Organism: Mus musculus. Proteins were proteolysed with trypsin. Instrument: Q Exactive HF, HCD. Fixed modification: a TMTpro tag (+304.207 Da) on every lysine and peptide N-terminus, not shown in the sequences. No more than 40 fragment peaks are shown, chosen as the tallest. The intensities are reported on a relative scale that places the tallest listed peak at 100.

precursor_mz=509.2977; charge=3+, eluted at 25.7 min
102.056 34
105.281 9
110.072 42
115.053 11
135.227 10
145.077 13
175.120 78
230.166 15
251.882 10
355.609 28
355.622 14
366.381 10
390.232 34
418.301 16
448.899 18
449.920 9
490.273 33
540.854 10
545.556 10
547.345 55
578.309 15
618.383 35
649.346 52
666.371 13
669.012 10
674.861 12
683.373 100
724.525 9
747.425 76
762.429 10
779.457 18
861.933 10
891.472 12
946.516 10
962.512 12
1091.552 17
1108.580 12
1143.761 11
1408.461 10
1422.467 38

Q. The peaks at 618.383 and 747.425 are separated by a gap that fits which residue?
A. A residue mass of 129.043, that of glutamate (E), matches the observed gap of 129.042.

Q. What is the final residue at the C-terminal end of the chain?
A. R, that is, arginine.

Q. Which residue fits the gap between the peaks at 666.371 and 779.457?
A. The residue mass of leucine or isoleucine (L/I) is 113.084, which matches the gap of 113.086.

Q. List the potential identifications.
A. LEAEIATYRR
Confidence in the match: very strong, 99%

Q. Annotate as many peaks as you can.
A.
- y1, 175.12
- b4, 747.43
- b2, 547.35
- y5-NH3, 649.35
- b3, 618.38
- imm. E, 102.06
- y6 2+, 390.23
- y8 2+, 490.27
- y6, 779.46
- y9-NH3, 1091.55
- b1, 418.30
- y4-NH3, 578.31
- y5, 666.37
- y7-NH3, 891.47
- y9, 1108.58
- y8-NH3, 962.51
- y6-NH3, 762.43

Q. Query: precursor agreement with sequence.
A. The theoretical m/z is 509.2934, which gives an error of +8.4 ppm.

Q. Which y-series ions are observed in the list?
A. y1, y5, y6, y8 and y9.

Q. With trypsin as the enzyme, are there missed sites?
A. 1: after R9.